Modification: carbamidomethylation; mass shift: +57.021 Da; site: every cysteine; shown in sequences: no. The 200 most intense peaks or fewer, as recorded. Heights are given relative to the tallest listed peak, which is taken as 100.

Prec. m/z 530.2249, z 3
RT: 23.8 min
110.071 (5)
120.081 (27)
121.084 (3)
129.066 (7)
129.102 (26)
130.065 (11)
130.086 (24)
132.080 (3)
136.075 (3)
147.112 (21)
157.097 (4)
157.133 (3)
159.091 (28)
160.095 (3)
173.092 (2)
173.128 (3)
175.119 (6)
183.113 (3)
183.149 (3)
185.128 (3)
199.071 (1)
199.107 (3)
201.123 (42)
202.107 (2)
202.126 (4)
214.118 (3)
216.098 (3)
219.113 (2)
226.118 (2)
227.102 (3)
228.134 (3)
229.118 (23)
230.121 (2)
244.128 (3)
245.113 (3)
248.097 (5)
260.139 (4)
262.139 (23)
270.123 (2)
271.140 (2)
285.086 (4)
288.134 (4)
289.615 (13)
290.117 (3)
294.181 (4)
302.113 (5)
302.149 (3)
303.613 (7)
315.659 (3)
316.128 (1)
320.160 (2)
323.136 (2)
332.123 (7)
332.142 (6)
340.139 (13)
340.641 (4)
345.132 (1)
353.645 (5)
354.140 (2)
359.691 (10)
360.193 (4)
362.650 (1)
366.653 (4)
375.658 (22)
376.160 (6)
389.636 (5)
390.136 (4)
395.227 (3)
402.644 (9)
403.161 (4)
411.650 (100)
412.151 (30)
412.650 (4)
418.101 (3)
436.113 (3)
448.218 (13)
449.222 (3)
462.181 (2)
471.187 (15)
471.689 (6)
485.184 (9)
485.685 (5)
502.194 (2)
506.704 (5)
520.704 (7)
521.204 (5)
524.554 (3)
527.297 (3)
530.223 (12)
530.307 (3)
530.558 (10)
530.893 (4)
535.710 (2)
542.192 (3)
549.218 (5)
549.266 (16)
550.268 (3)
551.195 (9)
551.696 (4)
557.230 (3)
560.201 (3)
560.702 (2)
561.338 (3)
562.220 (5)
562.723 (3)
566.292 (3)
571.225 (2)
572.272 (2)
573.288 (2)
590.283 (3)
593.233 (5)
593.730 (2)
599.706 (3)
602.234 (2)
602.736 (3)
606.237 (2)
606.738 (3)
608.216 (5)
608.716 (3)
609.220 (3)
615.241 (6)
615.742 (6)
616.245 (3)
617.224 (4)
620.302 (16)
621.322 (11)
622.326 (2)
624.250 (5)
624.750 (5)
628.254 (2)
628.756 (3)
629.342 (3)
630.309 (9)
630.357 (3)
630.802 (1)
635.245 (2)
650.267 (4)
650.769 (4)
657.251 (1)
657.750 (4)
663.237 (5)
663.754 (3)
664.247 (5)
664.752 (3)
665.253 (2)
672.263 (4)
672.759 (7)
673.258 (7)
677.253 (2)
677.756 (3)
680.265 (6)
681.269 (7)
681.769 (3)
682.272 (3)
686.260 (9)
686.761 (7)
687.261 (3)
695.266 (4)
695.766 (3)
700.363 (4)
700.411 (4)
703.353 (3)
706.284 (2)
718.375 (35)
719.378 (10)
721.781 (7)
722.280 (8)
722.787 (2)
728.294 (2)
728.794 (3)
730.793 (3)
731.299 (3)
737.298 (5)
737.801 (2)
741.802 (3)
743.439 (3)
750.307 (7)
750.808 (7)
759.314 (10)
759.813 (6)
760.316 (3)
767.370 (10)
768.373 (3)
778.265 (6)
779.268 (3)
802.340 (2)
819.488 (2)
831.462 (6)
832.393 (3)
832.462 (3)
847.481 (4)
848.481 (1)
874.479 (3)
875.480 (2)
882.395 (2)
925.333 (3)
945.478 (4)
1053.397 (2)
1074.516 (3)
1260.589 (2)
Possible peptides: {"AGVNPETDFATWDK with a calcium ion in place of two protons (+37.947 Da); the site is not settled": "high"}
Species: Acetivibrio thermocellus
Peak assignments: y1 147.112, y2 262.139, y3 448.218, y4 549.266, y5 620.302, y6 767.370, y7 882.395, y10²⁺ 624.250, y11²⁺ 681.269, y13²⁺ 759.314, b2 129.066, b3 228.134, y1-H2O 129.102, y1-NH3 130.086, y2-H2O 244.128, y2-NH3 245.113, y3-NH3²⁺ 216.098, y10-H2O²⁺ 615.241, y11-H2O²⁺ 672.263, y11-NH3²⁺ 672.759, y13-H2O²⁺ 750.307, precursor³⁺ 530.223, GVN internal 271.140, FAT-H2O internal 302.149, FAT internal 320.160, TWD internal 403.161, imm(F) 120.081, imm(W) 159.091, imm(F) M+1 121.084, imm(W) M+1 160.095, y3 M+1 449.222, precursor³⁺ M+1 530.558, precursor³⁺ M+2 530.893, y4 M+1 550.268, y10-H2O²⁺ M+1 615.742, y10-H2O²⁺ M+2 616.245, y10²⁺ M+1 624.750, y11-NH3²⁺ M+1 673.258, y11²⁺ M+1 681.769, y11²⁺ M+2 682.272, y13-H2O²⁺ M+1 750.808, y13²⁺ M+1 759.813, y13²⁺ M+2 760.316, y6 M+1 768.373

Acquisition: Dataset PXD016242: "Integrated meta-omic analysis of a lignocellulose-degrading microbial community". Sample conditions: organism: SEM1b microbial consortium (Ruminiclostridium thermocellum, Coprothermobacter proteolyticus, Methanothermobacter thermautotrophicus and others); material: cells from culture; medium: spruce cellulose medium; time: 18 h. Proteins were subjected to digestion with trypsin. Acquisition details: instrument Q Exactive, fragmentation HCD.